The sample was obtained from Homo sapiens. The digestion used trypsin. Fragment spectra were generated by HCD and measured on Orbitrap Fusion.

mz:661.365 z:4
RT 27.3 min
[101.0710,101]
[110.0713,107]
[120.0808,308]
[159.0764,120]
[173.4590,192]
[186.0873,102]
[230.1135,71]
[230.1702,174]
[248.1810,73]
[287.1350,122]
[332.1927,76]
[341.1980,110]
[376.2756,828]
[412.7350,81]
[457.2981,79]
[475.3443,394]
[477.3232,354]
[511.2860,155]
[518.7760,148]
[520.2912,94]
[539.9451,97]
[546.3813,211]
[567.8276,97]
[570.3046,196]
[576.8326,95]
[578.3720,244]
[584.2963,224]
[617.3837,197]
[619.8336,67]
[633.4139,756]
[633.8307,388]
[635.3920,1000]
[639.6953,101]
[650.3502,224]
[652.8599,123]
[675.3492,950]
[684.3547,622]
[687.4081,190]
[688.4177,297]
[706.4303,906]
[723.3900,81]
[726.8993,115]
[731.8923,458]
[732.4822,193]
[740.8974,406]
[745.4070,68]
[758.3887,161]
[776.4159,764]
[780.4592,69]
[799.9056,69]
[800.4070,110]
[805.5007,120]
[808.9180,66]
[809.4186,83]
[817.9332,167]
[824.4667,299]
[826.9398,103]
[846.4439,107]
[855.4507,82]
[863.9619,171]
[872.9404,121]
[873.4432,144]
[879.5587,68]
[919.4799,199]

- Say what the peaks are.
  101.07 is imm. Q | 110.07 is imm. H | 159.08 is internal TG | 186.09 is internal GQ | 230.11 is internal ATG | 230.17 is intact tag | 287.14 is internal TGQ | 376.28 is y1 | 412.74 is b5^2 | 477.32 is y2 | 518.78 is b7^2 | 578.37 is y3 | 584.30 is b8^2 | 617.38 is y4-H2O | 633.83 is b9^2 | 635.39 is y4 | 675.35 is b10-H2O^2 | 684.35 is b10^2 | 687.41 is b4 | 688.42 is y5-H2O | 706.43 is y5 | 731.89 is b11-H2O^2 | 740.90 is b11^2 | 776.42 is b12^2 | 805.50 is y6 | 817.93 is b13-H2O^2 | 824.47 is b5 | 826.94 is b13^2 | 846.44 is b14-H2O^2 | 855.45 is b14^2 | 919.48 is b15^2

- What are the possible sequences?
  [+229.1629]-C[+57.0215]LAIHPDMVTIATGQVAGTTK[+229.1629] - very strong, 99%

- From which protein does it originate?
  Echinoderm microtubule-associated protein-like 2 (EML2, O95834), residues 110 to 130.